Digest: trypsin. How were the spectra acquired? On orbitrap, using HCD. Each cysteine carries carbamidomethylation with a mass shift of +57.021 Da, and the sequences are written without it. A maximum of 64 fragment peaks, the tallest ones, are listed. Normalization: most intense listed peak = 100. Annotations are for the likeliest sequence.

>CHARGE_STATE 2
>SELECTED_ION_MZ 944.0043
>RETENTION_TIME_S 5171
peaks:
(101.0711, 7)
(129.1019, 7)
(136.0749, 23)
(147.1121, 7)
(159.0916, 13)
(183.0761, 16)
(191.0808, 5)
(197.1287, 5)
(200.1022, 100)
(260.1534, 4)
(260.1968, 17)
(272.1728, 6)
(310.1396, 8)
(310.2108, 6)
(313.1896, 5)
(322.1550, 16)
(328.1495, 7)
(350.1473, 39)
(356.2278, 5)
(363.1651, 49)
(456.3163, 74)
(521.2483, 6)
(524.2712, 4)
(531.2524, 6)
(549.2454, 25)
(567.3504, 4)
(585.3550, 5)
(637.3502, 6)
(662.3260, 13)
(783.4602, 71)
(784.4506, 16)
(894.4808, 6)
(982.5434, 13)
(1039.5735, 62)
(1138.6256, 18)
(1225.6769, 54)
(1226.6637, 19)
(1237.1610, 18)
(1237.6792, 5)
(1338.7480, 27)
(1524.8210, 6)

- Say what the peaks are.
  147.1121 is y1 | 260.1968 is y2 | 456.3163 is y4 | 585.3550 is y5 | 783.4602 is y7 | 982.5434 is y9 | 1039.5735 is y10 | 1138.6256 is y11 | 1225.6769 is y12 | 1338.7480 is y13 | 1524.8210 is y14 | 200.1022 is b2 | 363.1651 is b3 | 549.2454 is b4 | 662.3260 is b5 | 129.1019 is y1-H2O | 567.3504 is y5-H2O | 894.4808 is y8-NH3 | 183.0761 is b2-NH3 | 521.2483 is a4 | 197.1287 is internal PV | 310.1396 is internal PTE-H2O | 310.2108 is internal PVL | 322.1550 is internal YW-CO | 328.1495 is internal PTE | 350.1473 is internal YW | 524.2712 is internal PTEPV | 637.3502 is internal PTEPVL | 101.0711 is imm. Q | 136.0749 is imm. Y | 159.0916 is imm. W

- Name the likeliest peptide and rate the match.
  AQYWLSVGAQPTEPVLK, 0.99

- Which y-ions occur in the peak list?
  y1, y2, y4, y5, y7, y9, y10, y11, y12, y13 and y14.

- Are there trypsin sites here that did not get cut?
  No.